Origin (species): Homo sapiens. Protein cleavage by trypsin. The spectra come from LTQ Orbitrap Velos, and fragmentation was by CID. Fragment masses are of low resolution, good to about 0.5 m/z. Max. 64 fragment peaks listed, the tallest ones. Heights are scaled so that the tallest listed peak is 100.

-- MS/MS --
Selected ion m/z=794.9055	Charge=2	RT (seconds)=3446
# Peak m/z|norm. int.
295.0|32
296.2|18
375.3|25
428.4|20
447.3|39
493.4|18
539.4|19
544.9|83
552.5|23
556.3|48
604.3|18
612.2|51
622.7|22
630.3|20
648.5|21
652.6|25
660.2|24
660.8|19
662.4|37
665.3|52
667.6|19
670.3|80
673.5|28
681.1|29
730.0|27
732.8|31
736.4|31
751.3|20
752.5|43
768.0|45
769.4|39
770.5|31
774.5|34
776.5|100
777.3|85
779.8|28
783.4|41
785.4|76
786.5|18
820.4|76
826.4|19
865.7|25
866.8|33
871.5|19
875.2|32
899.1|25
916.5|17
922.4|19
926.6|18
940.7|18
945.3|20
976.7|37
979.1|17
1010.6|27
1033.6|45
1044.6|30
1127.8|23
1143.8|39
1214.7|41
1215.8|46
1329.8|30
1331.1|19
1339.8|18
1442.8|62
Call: LANSGINVM(ox)QVADLQ
Probability correct: 0.99
Mods: oxidation on M9 | Chemical formula: C66H113N19O24S | Calculated monoisotopic mass: 1587.7927 Da | Explained intensity: 28% | Bonds covered: 9 of 14 | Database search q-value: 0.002 | Species: Homo sapiens | Precursor neutral mass: 1587.796 Da
Peak annotations: {"y3+": 375.3, "b6-NH3+": 539.4, "b6+": 556.3, "b7+": 670.3, "y6+": 673.5, "b8-H2O+": 751.3, "b8+": 769.4, "y7+": 820.4, "b9+": 916.5, "y9+": 1033.6, "b10+": 1044.6, "b11+": 1143.8, "b12+": 1214.7, "b13+": 1329.8, "b14+": 1442.8}